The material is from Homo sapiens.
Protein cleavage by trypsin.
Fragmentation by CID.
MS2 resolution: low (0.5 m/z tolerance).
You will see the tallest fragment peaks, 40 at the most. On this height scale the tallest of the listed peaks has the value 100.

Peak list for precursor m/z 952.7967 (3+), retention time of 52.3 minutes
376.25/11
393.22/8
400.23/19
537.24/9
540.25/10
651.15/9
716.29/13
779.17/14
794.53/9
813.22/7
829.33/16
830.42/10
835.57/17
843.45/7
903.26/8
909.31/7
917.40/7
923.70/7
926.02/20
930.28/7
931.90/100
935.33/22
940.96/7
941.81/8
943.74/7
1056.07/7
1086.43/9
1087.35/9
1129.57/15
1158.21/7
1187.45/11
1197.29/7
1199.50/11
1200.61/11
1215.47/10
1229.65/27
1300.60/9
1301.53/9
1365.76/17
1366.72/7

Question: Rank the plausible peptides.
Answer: (tmt)-EVEELEQLTQQLMQDM(ox)EHPQR
Match confidence: probable
Could also be: (tmt)-EVEELEQLTQQLM(ox)QDMEHPQR (outside chance)

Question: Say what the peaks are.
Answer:
y3: 400.23
y4: 537.24
y10^2 or b9^2: 651.15
b4: 716.29
b11^2 or y12^2: 779.17
y6: 813.22
b5 or y13^2: 829.33
b12^2: 835.57
y15-H2O^2: 940.96
b7: 1086.43
y9: 1187.45
b8: 1199.50
b9 or y10: 1300.60

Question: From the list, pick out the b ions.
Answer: b4, b7, b8 and b12.

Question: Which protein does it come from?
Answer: Zyxin (ZYX, Q15942), residues 355 to 375.

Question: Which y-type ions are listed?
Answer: y3, y4, y6 and y9.